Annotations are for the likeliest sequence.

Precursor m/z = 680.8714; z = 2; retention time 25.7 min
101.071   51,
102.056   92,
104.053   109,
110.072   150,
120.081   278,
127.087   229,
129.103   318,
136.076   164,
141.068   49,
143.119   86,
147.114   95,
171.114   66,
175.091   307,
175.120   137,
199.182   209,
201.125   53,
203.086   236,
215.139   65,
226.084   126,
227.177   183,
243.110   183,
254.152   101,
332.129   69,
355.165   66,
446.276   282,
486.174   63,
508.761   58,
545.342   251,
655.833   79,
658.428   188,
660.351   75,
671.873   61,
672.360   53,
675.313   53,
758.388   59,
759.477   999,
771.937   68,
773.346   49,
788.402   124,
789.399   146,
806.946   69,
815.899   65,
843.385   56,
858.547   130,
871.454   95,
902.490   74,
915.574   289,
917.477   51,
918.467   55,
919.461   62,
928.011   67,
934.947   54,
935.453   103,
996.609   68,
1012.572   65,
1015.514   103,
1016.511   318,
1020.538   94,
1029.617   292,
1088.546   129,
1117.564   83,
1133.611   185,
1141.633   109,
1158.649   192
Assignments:
175.12 → y1 +R
446.28 → y4 +GLT
545.34 → y5 +V
658.43 → y6 +I
759.48 → y7 +T
858.55 → y8 +V
915.57 → y9 +G
1029.62 → y10 +N
1158.65 → y11 +E
203.09 → b2 +AM
332.13 → b3 +E
1012.57 → y10-NH3
1141.63 → y11-NH3
486.17 → b5-NH3
175.09 → a2
671.87 → precursor-H2O^2+
672.36 → precursor-NH3^2+
143.12 → GL-CO internal
171.11 → GL internal
201.13 → VT internal
215.14 → TI internal
102.06 → imm. E
104.05 → imm. M
Suggested sequence: AMENGVTIVGLTR
Match confidence: secure
Molecular formula: C57H101N17O19S | Calculated monoisotopic mass: 1359.7180 Da | Precursor error: +7.5 ppm | Share of listed intensity explained: 47% | Bonds covered: 9 of 12 | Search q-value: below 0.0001 | Residues the ladder does not order: A1-M2, G10-T12

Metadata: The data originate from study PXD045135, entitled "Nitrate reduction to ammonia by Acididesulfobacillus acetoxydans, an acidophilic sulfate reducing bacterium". The biological source of the sample is Acididesulfobacillus acetoxydans. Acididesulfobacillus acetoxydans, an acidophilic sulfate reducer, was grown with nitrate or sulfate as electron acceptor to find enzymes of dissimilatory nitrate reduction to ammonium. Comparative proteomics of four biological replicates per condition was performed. Recorded for this sample: strain: DSM 29876; material: cells; medium: anoxic basal medium with glycerol and yeast extract; time: mid-exponential phase; treatment: nitrate as electron acceptor (20 mM nitrate). Enzymatic digestion was performed using trypsin. Note that the data were acquired on Orbitrap Exploris 480 with HCD fragmentation.